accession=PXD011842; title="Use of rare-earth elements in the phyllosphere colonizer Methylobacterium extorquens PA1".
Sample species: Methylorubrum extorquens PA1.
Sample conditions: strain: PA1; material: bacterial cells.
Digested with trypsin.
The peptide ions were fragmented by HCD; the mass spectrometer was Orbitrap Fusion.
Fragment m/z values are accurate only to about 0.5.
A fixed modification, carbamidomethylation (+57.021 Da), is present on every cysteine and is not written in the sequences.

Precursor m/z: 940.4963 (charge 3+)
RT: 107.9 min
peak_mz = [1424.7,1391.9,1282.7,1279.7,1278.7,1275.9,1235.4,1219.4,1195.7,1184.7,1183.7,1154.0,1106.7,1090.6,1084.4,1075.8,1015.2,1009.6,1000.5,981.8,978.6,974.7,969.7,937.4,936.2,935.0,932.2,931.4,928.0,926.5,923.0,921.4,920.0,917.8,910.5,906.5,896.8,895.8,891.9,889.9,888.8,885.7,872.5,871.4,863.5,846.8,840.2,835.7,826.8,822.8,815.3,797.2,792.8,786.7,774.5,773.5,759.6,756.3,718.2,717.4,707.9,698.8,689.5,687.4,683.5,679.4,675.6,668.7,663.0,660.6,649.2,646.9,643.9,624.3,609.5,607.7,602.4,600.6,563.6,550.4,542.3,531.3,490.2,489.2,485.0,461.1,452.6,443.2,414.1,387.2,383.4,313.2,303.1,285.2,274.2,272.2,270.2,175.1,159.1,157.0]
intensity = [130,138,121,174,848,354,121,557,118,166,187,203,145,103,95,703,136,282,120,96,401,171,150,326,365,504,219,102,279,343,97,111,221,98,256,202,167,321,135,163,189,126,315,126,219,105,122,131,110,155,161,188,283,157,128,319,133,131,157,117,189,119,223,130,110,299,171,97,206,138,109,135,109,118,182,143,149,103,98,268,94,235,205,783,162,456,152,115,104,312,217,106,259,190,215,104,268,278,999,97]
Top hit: [Carbamyl]-LILATDPDREGEAISWHVIEALTAR [fairly confident]
Formula: C124H199N35O40 | Calculated monoisotopic mass: 2818.4614 Da | Bond coverage: 13 of 24 | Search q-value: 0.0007 | Protein match: DNA topoisomerase 1 (topA, A0AAX3WAC4) | Protein positions: 75-99 | Order not shown by the fragments: L1-I2, T5-D6, P7-D8, R9-A13, I19-E20, A21-A24
Fragment matches: immonium W = 159.1; b23-H2O²⁺ = 1278.7; y19²⁺ = 1075.8; y22²⁺ = 1219.4; y23²⁺ = 1275.9; y7 = 773.5; y8 = 872.5; y7²⁺ = 387.2; y9 = 1009.6; y1 = 175.1; b2 = 270.2; y5 = 531.3; y21²⁺ = 1183.7; b17²⁺ = 974.7; y17²⁺ = 969.7; b18-H2O²⁺ = 1015.2; b13 = 1424.7; y7+i = 774.5; y11 = 1282.7; y10 = 1195.7